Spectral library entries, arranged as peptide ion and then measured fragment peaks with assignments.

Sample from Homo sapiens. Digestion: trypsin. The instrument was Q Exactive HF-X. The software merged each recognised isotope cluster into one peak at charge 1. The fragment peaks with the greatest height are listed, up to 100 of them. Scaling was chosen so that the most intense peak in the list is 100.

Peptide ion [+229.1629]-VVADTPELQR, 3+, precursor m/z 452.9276
102.055 5 immonium E
110.071 4
112.087 6 immonium R-NH3
113.071 1
115.087 3
116.071 8
120.081 2
154.061 2
157.109 1 y1-H2O
157.134 1
158.093 10 y1-NH3
159.092 2
173.093 1
173.150 3
175.119 49 y1
176.117 2
176.160 2
185.129 2
186.153 2
188.160 2
199.108 3
201.087 2
215.062 2
215.071 1
226.119 1
227.103 6
229.098 1
230.171 30 whole tag
248.181 2
251.173 2
252.099 2
262.131 2
269.125 7
286.152 2 y2-NH3
287.136 4
301.244 4 a1
303.179 2 y2
304.162 2
329.240 8 b1
340.163 2
340.188 1 internal-PEL
343.256 1
358.173 4
372.210 1 y6++
375.200 3
376.277 2
388.256 5
416.251 17
428.308 8 b2
435.221 3
471.258 1
472.260 2
488.284 3
489.287 5
499.345 6 b3
502.343 4
527.297 2 y4-H2O
529.334 9
530.338 15
545.305 8 y4
573.380 1
600.372 6
601.376 17
614.373 14 b4
642.359 13 y5
674.363 1
675.367 5
702.424 3
729.372 1
730.376 2
730.419 6
732.387 3
746.402 7
747.403 29
749.411 29
904.530 100
904.640 3
Estimated probability: 99%

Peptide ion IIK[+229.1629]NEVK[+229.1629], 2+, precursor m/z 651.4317
101.071 2
102.055 1 immonium E
110.072 3
112.087 1
136.076 1
155.126 3
156.124 3
158.130 2
158.137 2
173.150 6
175.120 5
175.157 3
176.160 5
186.154 4
188.160 4
199.181 3 a2
230.171 61 whole tag
244.094 1
248.182 2
289.208 2
313.245 2
317.203 5
330.271 1
376.277 19 y1
386.261 1
390.257 1
418.251 2
438.267 1
446.282 1
474.292 1
474.794 2
475.345 9 y2
499.345 2
532.294 1
533.296 1
549.319 1
550.323 1
556.440 1 a3
560.289 1
584.435 4 b3
586.376 1 y3-H2O
601.351 1
604.388 5 y3
612.350 1
622.356 2
642.366 2
698.477 3 b4
701.406 1 y4-NH3
718.432 9 y4
734.433 4
769.453 2
791.455 3
799.526 4 a5
827.521 10 b5
862.558 2
884.494 2
892.502 2
898.597 2 a6
918.566 3
920.575 2
921.571 2
926.590 6 b6
935.542 2
944.601 2
963.539 2
965.541 2
981.549 1
984.541 2
1004.599 2
1020.631 8
1030.609 1
1049.627 11
1071.576 3
1072.696 4
1075.690 16 y5
1076.639 1
1092.670 6
1120.666 6
1126.594 4
1128.713 6
1129.608 2
1138.676 13
1143.729 19
1144.611 22
1146.620 14
1146.738 38
1188.775 9 y6
1198.752 1
1257.712 4
1284.713 2
1284.835 4
1301.739 66
1301.858 100 p
Estimated probability: 99%

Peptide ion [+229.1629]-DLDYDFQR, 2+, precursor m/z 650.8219
101.071 10 immonium Q
102.055 15
110.072 24
112.087 15 immonium R-NH3
115.087 7
116.071 10
120.081 57 immonium F
136.076 27 immonium Y
141.103 8
154.062 3
155.126 4
156.124 3
157.109 5 y1-H2O
158.093 18 y1-NH3
159.092 4
165.103 7
167.082 4
169.098 14
173.150 8
175.120 91 y1
175.157 3
176.160 4
185.093 6
186.154 7
188.160 8
195.077 6
212.104 4
213.088 7
215.114 6
215.140 4
226.119 4
227.104 4
228.135 5
229.119 4
230.171 100 whole tag
231.098 10
232.141 8
235.109 7
240.135 13
241.083 10
248.182 8
259.093 17
269.125 9
273.213 10
276.135 9
286.152 12 y2-NH3
313.245 7
325.151 5
330.271 6
342.131 12
343.162 4
345.198 36 b1
345.224 6
376.277 11
386.261 3
394.125 4 internal-DYD
413.168 3
415.211 4
416.195 6
430.288 6 a2
433.221 6 y3-NH3
450.247 70 y3
458.283 11 b2
458.309 5
465.333 4
472.309 11
565.274 3 y4
573.310 60 b3
585.394 6
708.378 4 a4
728.339 32 y5
736.373 11 b4
752.362 3
779.417 4
815.569 4
825.468 13
843.366 4 y6
843.478 6
844.523 3
851.402 64 b5
956.450 17 y7
956.562 5
970.475 3 a6
998.470 5 b6
999.691 3
1042.698 17
1071.480 3
1071.617 4
1125.637 10
1126.487 4
1128.644 8
1142.512 11
1142.654 24
1145.521 20
1145.664 42
1171.739 8
1200.717 7
1282.769 16
1300.644 37 p
1300.783 83
Estimated probability: 99%

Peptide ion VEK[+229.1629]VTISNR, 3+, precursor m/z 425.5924
101.071 3
110.072 39
112.087 10 immonium R-NH3
113.071 3
115.087 7
116.071 5
120.081 4
136.076 4
141.103 7
143.118 3
156.124 3
157.134 4
158.093 18 y1-NH3
167.118 4
173.129 5
173.150 7
175.119 58 y1
176.160 4
185.129 3
186.153 4
187.145 22
188.160 3
201.124 6 a2
202.083 6
214.137 5
225.099 3
229.167 3
229.669 4
230.171 100 whole tag
240.135 8
247.197 3
248.181 10
255.110 3
272.136 8 y2-NH3
286.152 3
289.163 3 y2
301.245 22
313.245 4
329.240 31
330.271 4
342.142 8
358.266 4
359.168 14 y3-NH3
359.241 8
376.195 40 y3
376.277 14
381.235 3
390.201 3
407.216 3
415.288 8
416.263 8
430.287 12
458.283 40
472.303 11
475.310 23
486.325 16
489.279 28 y4
494.776 10
499.265 9
504.335 8
526.393 9
529.368 33
531.289 12
546.294 7
554.388 8
557.362 17
572.316 5 y5-H2O
586.378 36 b3
590.327 56 y5
597.431 5
616.379 4
626.420 4
642.452 38
657.452 8 a4
667.436 27 b4-H2O
668.349 4
679.355 3
685.446 15 b4
689.396 7 y6
704.467 3
713.433 11
777.513 3
786.478 3
861.596 17
871.614 4
872.560 9
874.569 4
875.566 6
889.513 8
917.506 6
932.631 17
944.603 17
960.549 13
962.605 3
1002.638 4
1029.684 47
1031.637 4
1118.618 11
1118.729 23
1121.737 12
Estimated probability: 99%